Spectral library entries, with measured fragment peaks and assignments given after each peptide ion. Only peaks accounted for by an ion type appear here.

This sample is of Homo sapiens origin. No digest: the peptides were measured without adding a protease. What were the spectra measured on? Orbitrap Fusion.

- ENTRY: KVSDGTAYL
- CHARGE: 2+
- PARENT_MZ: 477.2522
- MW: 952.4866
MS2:
	84.080	15 = immonium K-NH3
	86.096	44 = immonium L/I
	132.102	40 = y1
	136.075	86 = immonium Y
	207.113	2 = int. AY-CO
	235.108	2 = int. AY
	295.166	24 = y2
	315.203	1 = b3
	321.166	2 = b7-H2O++
	361.136	1 = int. SDGT
	430.230	3 = b4
	487.252	1 = b5
	570.289	7 = b6-H2O
	588.300	8 = b6
	631.342	10 = a7
	641.325	11 = b7-H2O
	659.337	80 = b7
	726.334	1 = y7
	794.406	11 = a8
	804.390	7 = b8-H2O
	822.400	100 = b8
	953.500	41 = precursor
$$$$
Chance of being right: 99%